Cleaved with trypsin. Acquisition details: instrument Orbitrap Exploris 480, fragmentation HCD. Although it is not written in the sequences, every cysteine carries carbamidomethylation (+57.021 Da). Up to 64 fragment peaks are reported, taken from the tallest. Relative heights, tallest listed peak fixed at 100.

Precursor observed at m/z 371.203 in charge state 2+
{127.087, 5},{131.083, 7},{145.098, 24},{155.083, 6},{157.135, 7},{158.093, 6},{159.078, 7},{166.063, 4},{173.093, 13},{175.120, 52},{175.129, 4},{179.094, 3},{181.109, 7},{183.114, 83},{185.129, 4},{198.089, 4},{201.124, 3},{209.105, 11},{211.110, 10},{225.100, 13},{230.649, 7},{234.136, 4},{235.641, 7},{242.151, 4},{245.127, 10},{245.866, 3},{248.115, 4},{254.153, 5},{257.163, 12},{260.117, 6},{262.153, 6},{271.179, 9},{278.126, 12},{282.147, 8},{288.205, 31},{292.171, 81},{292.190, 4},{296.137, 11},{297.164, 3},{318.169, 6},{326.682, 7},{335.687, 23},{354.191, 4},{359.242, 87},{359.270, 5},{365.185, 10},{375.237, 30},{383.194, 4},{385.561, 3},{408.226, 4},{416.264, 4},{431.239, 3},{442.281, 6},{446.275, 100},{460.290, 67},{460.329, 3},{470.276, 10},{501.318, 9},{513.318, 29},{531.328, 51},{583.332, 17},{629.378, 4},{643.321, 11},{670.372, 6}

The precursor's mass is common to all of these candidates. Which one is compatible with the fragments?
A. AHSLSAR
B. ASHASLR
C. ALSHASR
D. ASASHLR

B, namely ASHASLR. Looking at matched b and y ions, we get 6 for A, 10 for B, 5 for C and 7 for D.

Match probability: 0.99
Peak assignments: 175.12 y1 | 288.21 y2 | 375.24 y3 | 446.28 y4 | 583.33 y5 | 292.17 y5 2+ | 670.37 y6 | 335.69 y6 2+ | 159.08 b2 | 296.14 b3 | 158.09 y1-NH3 | 271.18 y2-NH3 | 326.68 y6-H2O 2+ | 278.13 b3-H2O | 131.08 a2